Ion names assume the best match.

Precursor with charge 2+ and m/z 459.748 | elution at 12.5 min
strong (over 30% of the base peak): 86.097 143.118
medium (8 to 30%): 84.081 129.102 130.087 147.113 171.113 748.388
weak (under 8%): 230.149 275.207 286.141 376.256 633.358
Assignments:
147.11 y1 +K
275.21 y2 +K
376.26 y3 +T
633.36 y5 +EQ
748.39 y6 +D
171.11 b2 +GL
286.14 b3 +D
129.10 y1-H2O
130.09 y1-NH3
143.12 a2
230.15 internal TK
84.08 Imm-K-NH3
86.10 Imm-L/I
Best candidate: GLDEQTKK [0.99]
Modified residues: none
Elemental formula: C38H67N11O15
Share of listed intensity explained: 100%
Neutral mass: 917.481 Da
Order not shown by the fragments: G1-L2, E4-Q5

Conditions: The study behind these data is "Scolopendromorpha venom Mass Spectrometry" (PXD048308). Whole venoms from individual scolopendromorph centipedes were digested with trypsin and analysed by LC-MS/MS to characterise venom protein composition. Each individual venom sample was injected in technical triplicate, with spiked E. coli protein standards for label-free quantification. Sample details: organism: Hemiscolopendra marginata; material: whole venom; extract: tryptic digest with spiked E. coli protein standards. Enzyme used for proteolysis: trypsin. Source instrument: Q Exactive HF.